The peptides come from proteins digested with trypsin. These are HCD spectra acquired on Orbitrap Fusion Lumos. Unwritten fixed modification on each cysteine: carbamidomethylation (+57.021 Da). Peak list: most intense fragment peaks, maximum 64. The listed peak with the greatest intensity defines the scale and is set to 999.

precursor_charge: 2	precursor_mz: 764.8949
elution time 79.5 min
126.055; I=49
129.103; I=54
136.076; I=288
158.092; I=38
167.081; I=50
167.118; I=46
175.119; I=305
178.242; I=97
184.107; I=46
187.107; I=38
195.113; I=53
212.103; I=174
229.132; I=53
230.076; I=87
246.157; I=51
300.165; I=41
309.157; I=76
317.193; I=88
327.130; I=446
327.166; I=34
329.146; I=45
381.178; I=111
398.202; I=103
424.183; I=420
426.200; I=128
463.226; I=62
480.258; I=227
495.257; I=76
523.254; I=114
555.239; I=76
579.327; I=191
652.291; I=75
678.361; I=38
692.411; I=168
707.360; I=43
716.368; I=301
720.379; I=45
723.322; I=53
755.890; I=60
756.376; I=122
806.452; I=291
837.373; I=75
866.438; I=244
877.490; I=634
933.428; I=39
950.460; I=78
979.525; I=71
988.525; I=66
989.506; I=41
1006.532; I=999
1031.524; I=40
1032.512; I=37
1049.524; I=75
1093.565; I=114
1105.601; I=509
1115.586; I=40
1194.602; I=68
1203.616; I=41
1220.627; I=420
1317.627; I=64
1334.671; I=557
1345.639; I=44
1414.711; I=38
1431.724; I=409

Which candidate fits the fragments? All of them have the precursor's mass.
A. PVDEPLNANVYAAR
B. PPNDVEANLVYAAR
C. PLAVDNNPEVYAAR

The answer is B.

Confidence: high, 99%
Fragment ions: 136.076 = imm. Y, 158.092 = y1-17, 167.118 = a2, 175.119 = y1, 184.107 = internal PN-28, 195.113 = b2, 212.103 = internal PN, 229.132 = y2-17, 230.076 = internal ND, 246.157 = y2, 300.165 = y3-17, 309.157 = b3, 317.193 = y3, 327.130 = internal PND, 329.146 = internal NDV, 424.183 = b4, 426.200 = internal PNDV, 463.226 = y4-17, 480.258 = y4, 495.257 = y9-17^2+, 523.254 = b5, 555.239 = internal PNDVE, 579.327 = y5, 652.291 = b6, 692.411 = y6, 707.360 = y13-18^2+, 716.368 = y13^2+, 755.890 = parent-18^2+, 756.376 = parent-17^2+, 806.452 = y7, 837.373 = b8, 877.490 = y8, 933.428 = b9-17, 950.460 = b9, 988.525 = y9-18, 989.506 = y9-17, 1006.532 = y9, 1031.524 = b10-18, 1049.524 = b10, 1105.601 = y10, 1220.627 = y11, 1334.671 = y12, 1414.711 = y13-17, 1431.724 = y13